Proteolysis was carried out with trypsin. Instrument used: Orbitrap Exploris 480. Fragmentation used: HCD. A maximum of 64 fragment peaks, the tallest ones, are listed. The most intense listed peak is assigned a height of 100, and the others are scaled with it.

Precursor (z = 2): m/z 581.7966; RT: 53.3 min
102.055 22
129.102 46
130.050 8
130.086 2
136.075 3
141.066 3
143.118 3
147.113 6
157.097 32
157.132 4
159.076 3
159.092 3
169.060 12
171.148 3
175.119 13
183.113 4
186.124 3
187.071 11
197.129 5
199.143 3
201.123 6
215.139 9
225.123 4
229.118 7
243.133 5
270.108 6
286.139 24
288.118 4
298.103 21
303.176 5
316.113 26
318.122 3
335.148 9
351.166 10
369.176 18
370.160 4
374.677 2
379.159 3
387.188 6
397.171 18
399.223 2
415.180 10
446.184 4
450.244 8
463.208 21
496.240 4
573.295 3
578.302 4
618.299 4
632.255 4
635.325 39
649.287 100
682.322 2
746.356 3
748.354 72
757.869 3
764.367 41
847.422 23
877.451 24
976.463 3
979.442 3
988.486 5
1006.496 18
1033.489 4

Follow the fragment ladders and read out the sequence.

The precursor ion (m/z 581.7966, charge 2+) has a neutral mass of 1161.579 Da.

y series (read from the C-terminus; start 19.018, water plus a proton):
y1 175.119: +156.101 = R
y2 303.176: +128.057 = Q
y3 450.244: +147.068 = F
y4 578.302: +128.058 = Q
y5 635.325: +57.023 = G
y6 764.367: +129.042 = E
y7 877.451: +113.084 = L/I
y8 1006.496: +129.045 = E
Last y ion to MH+: 156.09 = a gap (could be R, or G + V, in either order)

The b series is read from the N-terminus and starts from a proton (1.007):
b(n) 157.097: +156.090 = a gap (could be R, or G + V, in either order)
b(n) 286.139: +129.042 = E
b(n) 399.223: +113.084 = L/I

Together the steps give [156.090]ELEGQFQR, with each open stretch written as its mass. Any L could be I.

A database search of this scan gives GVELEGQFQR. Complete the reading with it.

GV weighs 156.090, for the gap of 156.090.
Its calculated mass is 1161.578 Da, and the precursor gives 1161.579.

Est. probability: 99%
Fragment assignments: [(129.102, "a2"), (764.367, "y6"), (635.325, "y5"), (157.097, "b2"), (877.451, "y7"), (286.139, "b3"), (102.055, "Imm-E"), (1006.496, "y8"), (175.119, "y1"), (450.244, "y3"), (303.176, "y2"), (578.302, "y4"), (618.299, "y5-17"), (746.356, "y6-18"), (399.223, "b4")]
Probably co-isolated: EGEVVWQC(cam)R (2+, m/z 581.77): b2 187.071, b3 316.113, y2 335.148, b4 415.180, y3 463.208, y4 649.287, y5 748.354, y6 847.422, y7 976.463, y8 1033.489